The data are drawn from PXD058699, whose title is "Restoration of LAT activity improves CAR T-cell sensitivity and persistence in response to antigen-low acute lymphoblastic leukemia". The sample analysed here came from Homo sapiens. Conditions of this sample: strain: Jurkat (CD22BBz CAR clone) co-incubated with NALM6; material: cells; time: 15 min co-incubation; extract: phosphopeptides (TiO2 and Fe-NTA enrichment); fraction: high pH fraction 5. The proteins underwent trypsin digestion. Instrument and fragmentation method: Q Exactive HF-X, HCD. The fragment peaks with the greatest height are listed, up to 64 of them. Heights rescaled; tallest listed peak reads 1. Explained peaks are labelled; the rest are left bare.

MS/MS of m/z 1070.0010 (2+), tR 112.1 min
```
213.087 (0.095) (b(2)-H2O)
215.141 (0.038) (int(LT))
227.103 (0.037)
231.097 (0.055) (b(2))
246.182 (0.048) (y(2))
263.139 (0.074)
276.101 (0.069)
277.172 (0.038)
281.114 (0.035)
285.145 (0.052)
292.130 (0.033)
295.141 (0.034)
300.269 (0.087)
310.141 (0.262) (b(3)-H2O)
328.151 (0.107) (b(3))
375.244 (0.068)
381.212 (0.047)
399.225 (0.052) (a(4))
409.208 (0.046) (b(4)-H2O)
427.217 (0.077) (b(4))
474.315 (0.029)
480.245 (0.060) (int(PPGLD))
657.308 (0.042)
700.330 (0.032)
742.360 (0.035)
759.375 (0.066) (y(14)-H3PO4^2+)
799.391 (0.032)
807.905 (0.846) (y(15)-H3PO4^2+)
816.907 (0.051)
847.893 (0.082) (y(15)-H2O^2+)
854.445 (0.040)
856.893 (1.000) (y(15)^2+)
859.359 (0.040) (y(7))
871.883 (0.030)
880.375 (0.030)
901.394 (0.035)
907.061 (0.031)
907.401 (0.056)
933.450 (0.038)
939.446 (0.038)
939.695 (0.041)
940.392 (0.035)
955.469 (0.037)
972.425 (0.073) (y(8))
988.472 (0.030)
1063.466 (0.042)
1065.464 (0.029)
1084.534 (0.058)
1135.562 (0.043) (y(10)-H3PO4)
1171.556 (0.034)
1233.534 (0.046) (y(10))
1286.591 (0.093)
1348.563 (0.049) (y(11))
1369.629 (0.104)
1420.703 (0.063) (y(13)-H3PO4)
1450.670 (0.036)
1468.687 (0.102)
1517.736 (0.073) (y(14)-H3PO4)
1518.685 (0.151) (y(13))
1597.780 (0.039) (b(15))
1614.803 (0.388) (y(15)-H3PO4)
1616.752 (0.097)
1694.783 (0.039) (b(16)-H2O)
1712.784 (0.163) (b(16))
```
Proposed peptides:
  ETPVPPGLDFNLTESDT[Phospho]VK 55%
  ETPVPPGLDFNLTES[Phospho]DTVK 35%
  ETPVPPGLDFNLT[Phospho]ESDTVK 5%